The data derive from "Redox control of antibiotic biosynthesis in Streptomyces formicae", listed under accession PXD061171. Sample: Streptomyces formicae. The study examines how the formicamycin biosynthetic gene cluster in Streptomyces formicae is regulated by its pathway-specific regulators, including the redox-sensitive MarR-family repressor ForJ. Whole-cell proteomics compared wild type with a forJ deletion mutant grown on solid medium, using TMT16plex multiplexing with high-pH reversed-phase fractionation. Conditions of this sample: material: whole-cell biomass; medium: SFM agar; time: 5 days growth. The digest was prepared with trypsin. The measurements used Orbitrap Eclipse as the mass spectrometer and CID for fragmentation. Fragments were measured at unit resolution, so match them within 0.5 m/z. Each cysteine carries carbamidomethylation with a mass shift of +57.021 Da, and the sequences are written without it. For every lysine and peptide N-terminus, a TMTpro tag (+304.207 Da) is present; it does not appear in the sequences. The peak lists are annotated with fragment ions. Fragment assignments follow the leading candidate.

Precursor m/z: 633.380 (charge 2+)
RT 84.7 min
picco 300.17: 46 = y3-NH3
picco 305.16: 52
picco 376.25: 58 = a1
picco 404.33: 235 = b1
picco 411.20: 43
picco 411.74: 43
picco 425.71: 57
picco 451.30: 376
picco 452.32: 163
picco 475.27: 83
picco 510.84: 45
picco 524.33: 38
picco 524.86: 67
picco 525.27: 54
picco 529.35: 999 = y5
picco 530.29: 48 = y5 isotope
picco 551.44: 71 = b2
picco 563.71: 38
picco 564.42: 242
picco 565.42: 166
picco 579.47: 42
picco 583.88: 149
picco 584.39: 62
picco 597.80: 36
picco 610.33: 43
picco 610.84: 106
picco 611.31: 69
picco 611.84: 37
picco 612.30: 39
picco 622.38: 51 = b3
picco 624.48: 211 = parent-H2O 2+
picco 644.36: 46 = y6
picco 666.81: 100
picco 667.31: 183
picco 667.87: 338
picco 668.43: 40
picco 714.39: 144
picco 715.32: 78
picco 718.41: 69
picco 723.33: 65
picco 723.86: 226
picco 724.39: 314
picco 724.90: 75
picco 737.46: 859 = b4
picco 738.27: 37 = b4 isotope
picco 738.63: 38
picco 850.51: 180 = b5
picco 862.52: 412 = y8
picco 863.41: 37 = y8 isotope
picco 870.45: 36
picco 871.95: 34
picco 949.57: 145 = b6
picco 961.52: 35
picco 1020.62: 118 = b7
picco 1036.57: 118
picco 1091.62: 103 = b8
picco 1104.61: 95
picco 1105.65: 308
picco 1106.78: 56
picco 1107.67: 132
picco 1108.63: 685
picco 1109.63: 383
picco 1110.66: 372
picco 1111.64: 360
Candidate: VFADLVAAR (99%)
Modified residues: only the fixed ones
Intensity explained: 37%
Backbone bonds with an ion: 8 of 8
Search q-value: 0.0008
Protein's organism: Streptomyces formicae
Observed mass: 1264.745 Da
Residues whose order the peaks leave open: none